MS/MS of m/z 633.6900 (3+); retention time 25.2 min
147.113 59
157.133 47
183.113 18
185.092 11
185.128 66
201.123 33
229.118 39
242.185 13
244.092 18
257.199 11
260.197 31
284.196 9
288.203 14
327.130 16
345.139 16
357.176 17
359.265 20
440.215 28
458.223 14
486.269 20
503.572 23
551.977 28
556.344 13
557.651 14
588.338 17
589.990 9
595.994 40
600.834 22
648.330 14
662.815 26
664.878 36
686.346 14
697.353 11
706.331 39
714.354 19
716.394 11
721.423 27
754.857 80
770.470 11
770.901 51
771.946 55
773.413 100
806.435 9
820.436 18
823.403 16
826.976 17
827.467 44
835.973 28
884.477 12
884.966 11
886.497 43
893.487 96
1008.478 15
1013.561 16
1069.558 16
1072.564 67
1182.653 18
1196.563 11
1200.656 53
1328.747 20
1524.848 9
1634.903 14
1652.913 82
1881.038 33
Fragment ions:
147.11	y1
201.12	a2
229.12	b2
242.19	y2-H2O
244.09	int. DQ
257.20	int. KK
260.20	y2
327.13	int. DQT-H2O
345.14	int. DQT
357.18	b3
359.27	y3
440.22	b4-H2O
458.22	b4
557.65	y15+++
588.34	y5
595.99	y16+++
600.83	y11++
664.88	y12++
716.39	y6
721.42	y13++
770.90	b14++
771.95	y14++
773.41	y7
820.44	b15++
826.98	y15-H2O++
827.47	y15-NH3++
835.97	y15++
884.48	y16-H2O++
884.97	y16-NH3++
886.50	y8
893.49	y16++
1013.56	b9
1072.56	y10
1182.65	y11-H2O
1200.66	y11
1328.75	y12
Top hit: IDQTIKKGELGQNDVIK, secure, 99%
PTMs: none
Formula: C82H143N23O28
Intensity explained: 63%
Bonds covered: 14 of 16

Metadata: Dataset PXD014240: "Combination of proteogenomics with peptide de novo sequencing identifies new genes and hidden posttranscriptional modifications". The sample originates from Sordaria macrospora. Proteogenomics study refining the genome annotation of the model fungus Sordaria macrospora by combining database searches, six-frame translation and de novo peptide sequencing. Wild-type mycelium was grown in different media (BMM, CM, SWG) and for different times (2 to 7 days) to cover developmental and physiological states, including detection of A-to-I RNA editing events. Recorded for this sample: strain: R19027 (wild type); genotype: wild type; genome: PRJNA391581; material: mycelium; time: 7 days; medium: BMM liquid medium; method: trypsin digestion, pH 8. The protein sample was treated with trypsin for digestion.